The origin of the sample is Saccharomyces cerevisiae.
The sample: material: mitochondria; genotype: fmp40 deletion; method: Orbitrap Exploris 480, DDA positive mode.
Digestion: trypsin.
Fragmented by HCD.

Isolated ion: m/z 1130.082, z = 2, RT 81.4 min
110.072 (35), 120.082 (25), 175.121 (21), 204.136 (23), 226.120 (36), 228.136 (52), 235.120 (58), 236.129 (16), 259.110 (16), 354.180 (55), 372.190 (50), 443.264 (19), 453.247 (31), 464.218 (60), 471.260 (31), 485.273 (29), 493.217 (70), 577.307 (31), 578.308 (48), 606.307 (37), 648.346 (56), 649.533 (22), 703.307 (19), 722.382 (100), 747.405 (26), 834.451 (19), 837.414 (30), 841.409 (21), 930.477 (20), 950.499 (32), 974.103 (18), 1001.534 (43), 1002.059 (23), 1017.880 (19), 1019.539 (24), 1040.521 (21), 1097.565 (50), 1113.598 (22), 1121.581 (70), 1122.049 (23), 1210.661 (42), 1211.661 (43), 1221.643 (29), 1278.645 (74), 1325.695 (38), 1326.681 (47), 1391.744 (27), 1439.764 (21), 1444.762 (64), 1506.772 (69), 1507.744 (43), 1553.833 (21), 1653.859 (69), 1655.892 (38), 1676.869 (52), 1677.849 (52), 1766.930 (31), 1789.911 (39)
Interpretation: GNSPHLTNLDIFIDGEFLTR (fairly high, 90%)
Backbone bonds with an ion: 10 of 19
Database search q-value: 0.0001
Protein's organism: Saccharomyces cerevisiae
Precursor neutral mass: 2258.149 Da
Assigned peaks: 110.072 -> immonium H; 120.082 -> immonium F; 175.121 -> y1; 259.110 -> b3; 493.217 -> b5; 578.308 -> a6; 606.307 -> b6; 648.346 -> y5-NH3; 722.382 -> y6; 837.414 -> y7; 950.499 -> y8; 1097.565 -> y9; 1121.581 -> prec-NH3 2+; 1210.661 -> y10; 1211.661 -> y10 isotope; 1325.695 -> y11; 1653.859 -> y14; 1766.930 -> y15